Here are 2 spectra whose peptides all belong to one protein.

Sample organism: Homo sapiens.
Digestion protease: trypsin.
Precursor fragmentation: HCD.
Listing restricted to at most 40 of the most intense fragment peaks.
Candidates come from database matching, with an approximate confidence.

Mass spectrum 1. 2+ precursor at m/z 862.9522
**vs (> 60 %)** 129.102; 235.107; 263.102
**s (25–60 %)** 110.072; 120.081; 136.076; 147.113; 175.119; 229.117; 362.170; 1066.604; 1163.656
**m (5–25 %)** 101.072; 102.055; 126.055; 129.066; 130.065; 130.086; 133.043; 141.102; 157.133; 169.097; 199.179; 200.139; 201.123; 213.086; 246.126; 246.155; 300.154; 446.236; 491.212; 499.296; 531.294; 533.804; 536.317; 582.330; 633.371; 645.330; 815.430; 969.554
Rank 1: DFVEAPPPKVNPWTK
Estimated probability: 99%
Identified fragments:
| m/z | ion |
|---|---|
| 263.10 | b2 |
| 129.10 | y1-H2O |
| 235.11 | a2 |
| 1163.66 | y10 |
| 362.17 | b3 |
| 229.12 | int VE |
| 120.08 | F immonium |
| 1066.60 | y9 |
| 147.11 | y1 |
| 633.37 | int PPPKVN |
| 533.80 | y9²⁺ |
| 130.09 | y1-NH3 |
| 969.55 | y8 |
| 582.33 | y10²⁺ |
| 491.21 | b4 |
| 102.06 | E immonium |
| 531.29 | y4 |
| 201.12 | int VE-CO |
| 645.33 | y5 |
| 141.10 | int AP-CO |
| 300.15 | int VEA |
| 169.10 | int AP |
| 536.32 | int PPKVN |

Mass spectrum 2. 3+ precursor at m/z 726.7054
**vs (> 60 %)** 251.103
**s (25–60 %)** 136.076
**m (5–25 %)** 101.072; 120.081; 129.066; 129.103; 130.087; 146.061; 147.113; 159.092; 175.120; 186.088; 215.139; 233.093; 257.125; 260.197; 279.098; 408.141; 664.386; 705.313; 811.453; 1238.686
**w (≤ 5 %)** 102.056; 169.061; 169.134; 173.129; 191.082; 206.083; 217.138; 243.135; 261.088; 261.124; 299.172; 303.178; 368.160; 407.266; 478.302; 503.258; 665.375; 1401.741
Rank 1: DYEAGQLYGLEKFWAFLK
Estimated probability: 99%
Identified fragments:
| m/z | ion |
|---|---|
| 251.10 | a2 |
| 136.08 | Y immonium |
| 120.08 | F immonium |
| 186.09 | int GQ |
| 279.10 | b2 |
| 129.10 | y1-H2O |
| 257.13 | int AGQ |
| 101.07 | Q immonium |
| 147.11 | y1 |
| 260.20 | y2 |
| 130.09 | y1-NH3 |
| 129.07 | int AG |
| 1238.69 | y10 |
| 159.09 | W immonium |
| 408.14 | b3 |
| 664.39 | y5 |
| 215.14 | int LE-CO |
| 811.45 | y6 |
| 478.30 | y4 |
| 102.06 | E immonium |
| 261.09 | b2-H2O |
| 243.14 | int LE |
| 299.17 | int GQL |
| 407.27 | y3 |

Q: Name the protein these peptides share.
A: La-related protein 1 (LARP1, Q6PKG0).

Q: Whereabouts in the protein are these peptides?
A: DFVEAPPPKVNPWTK (115-129), DYEAGQLYGLEKFWAFLK (981-998).

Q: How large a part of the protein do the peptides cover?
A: Together they cover 33 out of 1096 residues (3%).